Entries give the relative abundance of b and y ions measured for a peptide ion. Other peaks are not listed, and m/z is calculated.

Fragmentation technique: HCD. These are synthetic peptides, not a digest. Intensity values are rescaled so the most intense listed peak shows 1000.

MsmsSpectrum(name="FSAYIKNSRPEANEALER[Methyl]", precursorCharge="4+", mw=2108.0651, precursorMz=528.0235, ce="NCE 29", ms2={189.135: (180, "y1"), 216.134: (110, "y3^2"), 235.108: (170, "b2"), 306.145: (40, "b3"), 318.177: (440, "y2"), 431.261: (1000, "y3"), 469.208: (100, "b4"), 502.298: (480, "y4"), 509.934: (30, "y13^3"), 547.629: (40, "y14^3"), 582.292: (40, "b5"), 601.983: (80, "y15^3"), 625.662: (430, "y16^3"), 631.341: (110, "y5"), 643.328: (120, "y11^2"), 647.333: (90, "b11^2"), 654.673: (790, "y17^3"), 682.852: (240, "b12^2"), 700.350: (290, "y12^2"), 739.873: (540, "b13^2"), 764.397: (260, "y13^2"), 804.394: (440, "b14^2"), 820.939: (80, "y14^2"), 839.913: (120, "b15^2"), 902.471: (40, "y15^2")})

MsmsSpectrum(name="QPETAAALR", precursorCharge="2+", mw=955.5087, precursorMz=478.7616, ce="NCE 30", ms2={175.119: (330, "y1"), 251.161: (10, "y5^2"), 288.203: (190, "y2"), 355.161: (80, "b3"), 359.240: (470, "y3"), 414.732: (90, "y8^2"), 430.277: (1000, "y4"), 501.314: (840, "y5"), 602.362: (610, "y6"), 731.405: (880, "y7"), 828.457: (60, "y8")})

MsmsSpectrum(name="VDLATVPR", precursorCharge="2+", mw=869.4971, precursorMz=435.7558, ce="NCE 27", ms2={175.119: (40, "y1"), 215.103: (450, "b2"), 272.172: (160, "y2"), 328.187: (220, "b3"), 328.708: (40, "y6^2"), 371.240: (150, "y3"), 399.224: (40, "b4"), 472.288: (970, "y4"), 543.325: (1000, "y5"), 656.409: (750, "y6"), 771.436: (470, "y7")})

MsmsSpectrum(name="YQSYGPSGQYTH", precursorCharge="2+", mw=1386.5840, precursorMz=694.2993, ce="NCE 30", ms2={156.077: (180, "y1"), 257.124: (80, "y2"), 292.129: (1000, "b2"), 379.161: (260, "b3"), 395.180: (100, "y7^2"), 420.188: (150, "y3"), 423.691: (90, "y8^2"), 605.268: (140, "y5"), 692.300: (90, "y6"), 789.353: (490, "y7"), 846.374: (810, "y8"), 1009.437: (340, "y9"), 1096.469: (920, "y10")})

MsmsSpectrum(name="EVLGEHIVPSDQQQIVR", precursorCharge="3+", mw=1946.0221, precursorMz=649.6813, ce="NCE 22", ms2={175.119: (140, "y1"), 229.118: (200, "b2"), 258.169: (30, "y4^2"), 274.187: (140, "y2"), 322.198: (30, "y5^2"), 342.202: (20, "b3"), 386.227: (60, "y6^2"), 387.271: (150, "y3"), 389.708: (30, "b7^2"), 439.243: (50, "b8^2"), 443.741: (30, "y7^2"), 487.769: (20, "b9^2"), 515.330: (280, "y4"), 528.266: (30, "b5"), 531.285: (20, "b10^2"), 535.783: (1000, "y9^2"), 585.317: (40, "y10^2"), 643.389: (250, "y5"), 652.828: (40, "b12^2"), 665.325: (10, "b6"), 710.389: (30, "y12^2"), 716.857: (50, "b13^2"), 771.447: (90, "y6"), 778.409: (80, "b7"), 780.886: (50, "b14^2"), 803.421: (150, "y14^2"), 837.428: (40, "b15^2"), 859.963: (460, "y15^2"), 877.478: (410, "b8"), 886.474: (70, "y7"), 886.963: (20, "b16^2"), 909.497: (50, "y16^2"), 973.506: (60, "y8"), 1061.563: (20, "b10"), 1070.559: (220, "y9"), 1169.627: (10, "y10"), 1176.589: (30, "b11"), 1304.648: (20, "b12")})

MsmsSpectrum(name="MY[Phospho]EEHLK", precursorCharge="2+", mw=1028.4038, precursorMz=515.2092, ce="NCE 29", ms2={147.113: (240, "y1"), 260.197: (170, "y2"), 375.077: (290, "b2"), 385.614: (110, "b5^2"), 397.256: (150, "y3"), 442.156: (20, "b6^2"), 449.689: (170, "y6^2"), 504.120: (110, "b3"), 526.298: (120, "y4"), 633.163: (80, "b4"), 655.341: (470, "y5"), 770.221: (360, "b5"), 883.306: (160, "b6"), 898.371: (1000, "y6")})

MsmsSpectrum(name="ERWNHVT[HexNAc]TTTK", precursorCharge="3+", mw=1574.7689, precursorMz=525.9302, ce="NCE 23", ms2={147.113: (130, "y1"), 248.160: (50, "y2"), 349.208: (40, "y3"), 362.170: (1000, "b5^2"), 411.704: (860, "b6^2"), 450.256: (90, "y4"), 586.273: (110, "b4"), 723.332: (380, "b5"), 754.383: (850, "y5"), 822.401: (50, "b6"), 853.451: (220, "y6")})

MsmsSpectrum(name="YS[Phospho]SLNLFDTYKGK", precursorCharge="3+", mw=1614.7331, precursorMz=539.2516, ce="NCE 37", ms2={147.113: (130, "y1"), 204.134: (370, "y2"), 298.674: (60, "y5^2"), 331.069: (50, "b2"), 332.229: (540, "y3"), 356.187: (50, "y6^2"), 418.101: (20, "b3"), 429.721: (50, "y7^2"), 495.293: (350, "y4"), 543.285: (50, "y9^2"), 596.340: (490, "y5"), 599.827: (30, "y10^2"), 645.228: (130, "b5"), 711.367: (1000, "y6"), 758.312: (30, "b6"), 858.436: (720, "y7"), 971.520: (210, "y8"), 1085.563: (160, "y9")})

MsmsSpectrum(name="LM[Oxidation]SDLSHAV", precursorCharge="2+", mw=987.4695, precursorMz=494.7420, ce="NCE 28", ms2={118.086: (20, "y1"), 189.123: (60, "y2"), 261.127: (320, "b2"), 326.182: (150, "y3"), 348.159: (40, "b3"), 400.684: (190, "b7^2"), 413.214: (160, "y4"), 436.203: (120, "b8^2"), 438.200: (190, "y8^2"), 463.186: (30, "b4"), 526.298: (120, "y5"), 576.270: (10, "b5"), 641.325: (110, "y6"), 663.302: (20, "b6"), 728.357: (1000, "y7"), 800.361: (20, "b7"), 875.393: (260, "y8")})

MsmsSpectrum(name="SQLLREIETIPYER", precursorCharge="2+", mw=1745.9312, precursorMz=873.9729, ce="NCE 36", ms2={175.119: (1000, "y1"), 216.098: (910, "b2"), 304.162: (80, "y2"), 329.182: (450, "b3"), 442.266: (70, "b4"), 467.225: (20, "y3"), 564.278: (750, "y4"), 598.367: (140, "b5"), 653.344: (70, "y10^2"), 677.362: (160, "y5"), 709.886: (80, "y11^2"), 727.410: (110, "b6"), 766.428: (90, "y12^2"), 778.409: (430, "y6"), 830.457: (30, "y13^2"), 840.494: (70, "b7"), 907.452: (320, "y7"), 969.536: (370, "b8"), 1020.536: (370, "y8"), 1070.584: (420, "b9"), 1149.579: (390, "y9"), 1183.668: (460, "b10"), 1443.784: (30, "b12"), 1572.827: (140, "b13")})